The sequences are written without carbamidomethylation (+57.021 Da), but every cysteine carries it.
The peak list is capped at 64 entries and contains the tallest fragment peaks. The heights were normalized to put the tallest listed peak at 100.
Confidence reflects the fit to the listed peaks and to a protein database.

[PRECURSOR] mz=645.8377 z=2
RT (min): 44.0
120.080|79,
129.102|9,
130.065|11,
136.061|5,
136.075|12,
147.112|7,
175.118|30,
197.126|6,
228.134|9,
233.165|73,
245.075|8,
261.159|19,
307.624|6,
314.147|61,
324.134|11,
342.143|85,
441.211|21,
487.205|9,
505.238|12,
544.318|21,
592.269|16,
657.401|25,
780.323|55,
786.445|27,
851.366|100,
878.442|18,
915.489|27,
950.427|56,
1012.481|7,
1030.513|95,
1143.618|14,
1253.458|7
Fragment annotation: 120.08 (imm F) | 175.12 (y1) | 233.17 (a2) | 245.08 (internal-DE) | 261.16 (b2) | 487.21 (internal-LDEE) | 544.32 (y4) | 657.40 (y5) | 786.45 (y6) | 915.49 (y7) | 1030.51 (y8)
Putative IDs:
- FLDEELQQLR 0.99
Modifications: none; Formula: C57H91N15O19; Theoretical neutral mass: 1289.6616 Da; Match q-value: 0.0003; From protein: E3 ubiquitin-protein ligase listerin (Y54E10A.11, Q65XX2); Position in protein: 824-833; Observed mass: 1289.661 Da; Order not fixed by the main ion series: F1-L2, Q7-L9

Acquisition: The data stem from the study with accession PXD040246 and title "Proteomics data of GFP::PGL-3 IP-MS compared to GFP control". Taxonomy: Caenorhabditis elegans. Recorded for this sample: material: embryos; treatment: heat stress (26 °C); extract: GFP-Trap immunoprecipitation. Proteolytic enzyme: trypsin. Mass spectrometer Orbitrap Exploris 480, fragmentation HCD.